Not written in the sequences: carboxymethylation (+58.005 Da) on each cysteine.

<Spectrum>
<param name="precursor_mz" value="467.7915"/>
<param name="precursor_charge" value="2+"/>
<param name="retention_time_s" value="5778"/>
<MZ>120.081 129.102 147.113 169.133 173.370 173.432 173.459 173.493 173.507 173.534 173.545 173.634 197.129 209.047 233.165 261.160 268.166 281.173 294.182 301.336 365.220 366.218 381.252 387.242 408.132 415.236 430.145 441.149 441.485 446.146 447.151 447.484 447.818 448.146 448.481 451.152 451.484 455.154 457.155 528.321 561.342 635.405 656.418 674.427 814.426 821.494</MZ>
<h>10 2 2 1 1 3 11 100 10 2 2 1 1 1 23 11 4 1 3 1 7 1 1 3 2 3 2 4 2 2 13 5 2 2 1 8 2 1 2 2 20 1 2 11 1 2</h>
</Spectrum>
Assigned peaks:
ion	m/z
immonium F	120.081
y1-H2O	129.102
y1	147.113
a2	233.165
b2	261.160
internal PVA	268.166
y5++	281.173
y2	294.182
y3	365.220
internal LPVA	381.252
internal PVAF	415.236
y5	561.342
y6	674.427
y7	821.494
Candidate: LFLPVAFK
Match probability: 99%
Formula: C49H75N9O9 | Calculated mass: 933.5688 Da | Precursor mass error: -0.4 ppm | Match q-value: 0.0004 | Species: Sus scrofa

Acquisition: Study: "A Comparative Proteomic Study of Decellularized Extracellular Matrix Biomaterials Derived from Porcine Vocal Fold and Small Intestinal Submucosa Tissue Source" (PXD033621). The sample was taken from Sus scrofa. Recorded for this sample: material: vocal fold; treatment: native (not decellularized). The enzyme used for digestion was trypsin. Spectra were acquired on Orbitrap Fusion.